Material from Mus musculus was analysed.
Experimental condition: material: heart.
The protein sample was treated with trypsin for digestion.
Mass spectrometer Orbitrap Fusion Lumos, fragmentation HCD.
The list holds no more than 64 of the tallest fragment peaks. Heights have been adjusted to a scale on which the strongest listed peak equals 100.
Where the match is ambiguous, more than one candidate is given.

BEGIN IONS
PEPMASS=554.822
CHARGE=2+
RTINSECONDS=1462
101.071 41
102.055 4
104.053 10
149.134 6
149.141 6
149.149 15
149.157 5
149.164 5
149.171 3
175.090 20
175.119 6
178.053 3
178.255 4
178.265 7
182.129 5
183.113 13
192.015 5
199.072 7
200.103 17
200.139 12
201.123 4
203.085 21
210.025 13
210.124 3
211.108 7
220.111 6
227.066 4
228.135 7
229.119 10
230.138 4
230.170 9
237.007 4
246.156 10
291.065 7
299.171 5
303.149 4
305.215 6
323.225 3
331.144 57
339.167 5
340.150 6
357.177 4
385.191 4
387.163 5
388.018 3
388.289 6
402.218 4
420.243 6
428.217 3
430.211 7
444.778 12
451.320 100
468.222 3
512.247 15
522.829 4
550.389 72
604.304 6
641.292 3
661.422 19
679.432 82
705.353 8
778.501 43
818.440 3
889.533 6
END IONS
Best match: MAQVEVK(tmtpro)
Certainty: 0.95
Backbone bonds with an ion: 5 of 6
From protein: Laminin subunit beta-1 (Lamb1, P02469)
Residues: 1264-1270
Annotation: y1 at 451.320, y3 at 679.432, y2 at 550.389, b3 at 331.144, y4 at 778.501, imm. Q at 101.071, b2 at 203.085, a2 at 175.090, y3-H2O at 661.422, int. AQ at 200.103, y5-H2O^2 at 444.778, int. QV-CO at 200.139, int. VE at 229.119, imm. M at 104.053, b4 at 430.211, int. VE-H2O at 211.108, int. QV at 228.135, y5-NH3 at 889.533, cleaved tag at 305.215, int. AQV at 299.171, int. QVE-H2O at 339.167, int. VE-CO at 201.123, a3 at 303.149, a4 at 402.218, int. QVE at 357.177, imm. E at 102.055, b6-NH3 at 641.292, int. AQVE at 428.217